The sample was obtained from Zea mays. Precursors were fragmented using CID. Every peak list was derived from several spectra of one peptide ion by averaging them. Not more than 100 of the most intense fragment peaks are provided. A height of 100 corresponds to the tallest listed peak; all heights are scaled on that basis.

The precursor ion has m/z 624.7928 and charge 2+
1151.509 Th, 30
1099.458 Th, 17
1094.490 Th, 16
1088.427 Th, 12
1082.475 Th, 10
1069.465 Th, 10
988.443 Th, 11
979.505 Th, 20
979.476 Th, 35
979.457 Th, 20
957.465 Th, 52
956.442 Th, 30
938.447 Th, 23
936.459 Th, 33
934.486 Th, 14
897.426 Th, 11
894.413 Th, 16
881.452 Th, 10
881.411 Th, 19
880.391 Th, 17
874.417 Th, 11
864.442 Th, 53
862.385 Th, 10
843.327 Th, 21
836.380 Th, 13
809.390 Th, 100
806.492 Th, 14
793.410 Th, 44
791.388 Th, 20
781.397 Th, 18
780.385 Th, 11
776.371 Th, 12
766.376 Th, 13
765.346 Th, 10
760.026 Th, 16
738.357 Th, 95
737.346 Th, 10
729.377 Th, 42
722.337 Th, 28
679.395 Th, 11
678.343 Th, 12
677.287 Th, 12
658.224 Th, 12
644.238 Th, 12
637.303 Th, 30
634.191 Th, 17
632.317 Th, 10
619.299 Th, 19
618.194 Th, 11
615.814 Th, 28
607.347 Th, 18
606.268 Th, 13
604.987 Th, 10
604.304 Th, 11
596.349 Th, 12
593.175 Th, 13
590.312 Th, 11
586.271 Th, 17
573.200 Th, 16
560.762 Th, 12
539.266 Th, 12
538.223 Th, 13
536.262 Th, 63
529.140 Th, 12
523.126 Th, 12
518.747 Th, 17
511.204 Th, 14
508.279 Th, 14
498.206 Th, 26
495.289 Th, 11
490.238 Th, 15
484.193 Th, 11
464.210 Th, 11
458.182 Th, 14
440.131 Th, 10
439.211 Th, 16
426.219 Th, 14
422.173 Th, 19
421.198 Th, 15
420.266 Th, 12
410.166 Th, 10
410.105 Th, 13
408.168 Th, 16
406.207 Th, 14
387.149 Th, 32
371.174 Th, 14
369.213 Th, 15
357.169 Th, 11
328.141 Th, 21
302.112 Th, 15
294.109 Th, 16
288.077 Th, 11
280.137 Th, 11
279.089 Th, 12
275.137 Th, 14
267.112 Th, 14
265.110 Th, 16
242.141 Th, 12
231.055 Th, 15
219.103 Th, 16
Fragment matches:
439.211: y3
536.262: y4
637.303: y5
738.357: y6
809.390: y7
956.442: y8
511.204: b4
421.198: y3-18
619.299: y5-18
791.388: y7-18
938.447: y8-18
422.173: b3-18
265.110: a2
328.141: internal TPE
First choice: EYFATTPEYK
Estimated probability: 99%
Modified residues: none
Monoisotopic mass: 1247.5710 Da
Matched intensity: 26%
Order not fixed by the main ion series: E1-Y2, E8-K10